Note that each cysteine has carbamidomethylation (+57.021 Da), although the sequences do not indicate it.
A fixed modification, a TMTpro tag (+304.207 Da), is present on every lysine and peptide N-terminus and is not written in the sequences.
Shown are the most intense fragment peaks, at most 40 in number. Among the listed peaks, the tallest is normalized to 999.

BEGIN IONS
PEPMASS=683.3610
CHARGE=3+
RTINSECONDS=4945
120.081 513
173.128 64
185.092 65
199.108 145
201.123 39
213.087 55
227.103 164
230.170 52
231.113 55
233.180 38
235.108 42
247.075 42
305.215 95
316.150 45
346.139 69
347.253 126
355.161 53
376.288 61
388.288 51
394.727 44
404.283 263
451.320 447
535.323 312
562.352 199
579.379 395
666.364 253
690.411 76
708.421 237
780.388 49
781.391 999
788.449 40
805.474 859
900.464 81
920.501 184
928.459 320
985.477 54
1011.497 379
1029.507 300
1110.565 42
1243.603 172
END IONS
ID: VMMDFTVDPEQK
Match confidence: near certain, 99%
Modified residues: only the fixed ones
Molecular formula: C78[13C]14H148N16[15N]4O27S2
Calculated mass: 2047.0615 Da
Residues the ladder does not order: none
Peak annotations:
- y1, 451.320
- y2, 579.379
- y3, 708.421
- y4, 805.474
- y5, 920.501
- b1, 404.283
- b2, 535.323
- b3, 666.364
- b4, 781.391
- b5, 928.459
- b6, 1029.507
- b8, 1243.603
- y2-NH3, 562.352
- y3-H2O, 690.411
- y4-NH3, 788.449
- y4-NH3(2+), 394.727
- b6-H2O, 1011.497
- b7-H2O, 1110.565
- a1, 376.288
- a5, 900.464
- internal TV-CO, 173.128
- internal DP-CO, 185.092
- internal PE-CO, 199.108
- internal TV, 201.123
- internal DP, 213.087
- internal PE, 227.103
- internal MD, 247.075
- internal TVD, 316.150
- internal PEQ, 355.161
- imm F, 120.081
- intact tag, 305.215

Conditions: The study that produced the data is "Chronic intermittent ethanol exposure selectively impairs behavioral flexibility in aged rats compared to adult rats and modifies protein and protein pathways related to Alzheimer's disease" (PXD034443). Taxon: Rattus norvegicus. The sample: material: hippocampus; time: aged (70 weeks old at start); tmt mix: ethanol gavage and water gavage rats; fraction: 4. The proteins had been digested by trypsin. For these measurements the instrument was Q Exactive HF.